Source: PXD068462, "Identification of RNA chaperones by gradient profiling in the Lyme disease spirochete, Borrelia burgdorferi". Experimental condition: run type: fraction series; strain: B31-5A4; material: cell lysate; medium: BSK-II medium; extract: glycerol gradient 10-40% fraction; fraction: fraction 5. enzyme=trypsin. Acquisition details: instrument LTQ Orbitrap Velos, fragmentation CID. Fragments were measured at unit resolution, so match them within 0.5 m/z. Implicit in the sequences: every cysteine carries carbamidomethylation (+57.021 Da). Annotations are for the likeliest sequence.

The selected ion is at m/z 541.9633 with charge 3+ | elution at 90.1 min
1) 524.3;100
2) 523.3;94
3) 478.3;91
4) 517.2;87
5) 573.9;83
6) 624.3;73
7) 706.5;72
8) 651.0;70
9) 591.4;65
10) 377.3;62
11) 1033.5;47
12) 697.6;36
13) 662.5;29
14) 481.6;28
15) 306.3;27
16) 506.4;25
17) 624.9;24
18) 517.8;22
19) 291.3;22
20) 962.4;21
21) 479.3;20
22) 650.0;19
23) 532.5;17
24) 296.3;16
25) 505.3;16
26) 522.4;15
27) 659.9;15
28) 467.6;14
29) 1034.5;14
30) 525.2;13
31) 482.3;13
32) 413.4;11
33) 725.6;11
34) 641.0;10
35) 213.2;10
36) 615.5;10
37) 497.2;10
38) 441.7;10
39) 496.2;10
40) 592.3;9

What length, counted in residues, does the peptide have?
Residue count: 15.

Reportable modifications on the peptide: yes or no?
No, nothing to report.

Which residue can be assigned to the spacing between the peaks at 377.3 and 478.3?
A gap of 101.0 fits threonine (T), residue mass 101.0.

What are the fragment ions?
* 213.2 = b2
* 296.3 = y5++
* 306.3 = y2
* 377.3 = y3
* 413.4 = y7++ or b4
* 441.7 = y8++
* 478.3 = y4
* 479.3 = y4 iso1
* 481.6 = b9++
* 506.4 = y9++
* 517.2 = b10++
* 573.9 = b11++
* 591.4 = y5
* 592.3 = y5 iso1
* 615.5 = b12-H2O++
* 624.3 = b12++
* 641.0 = y12-H2O++
* 650.0 = y12++
* 651.0 = b13-H2O++
* 659.9 = b13++
* 662.5 = y6
* 706.5 = y13++
* 725.6 = b14++
* 962.4 = b9
* 1033.5 = b10
* 1034.5 = b10 iso1

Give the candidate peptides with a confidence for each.
1. VLLSSIEGYAITAMR (near certain)

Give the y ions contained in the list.
y2, y3, y4, y5, y6, y8, y9, y12 and y13.

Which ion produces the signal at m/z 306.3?
At m/z 306.3 the ion is y2, which denotes the last 2 residues (MR), charge 1+.

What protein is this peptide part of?
DNA-directed RNA polymerase subunit alpha (rpoA, O51455), residues 50 to 64.

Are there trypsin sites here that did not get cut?
None present.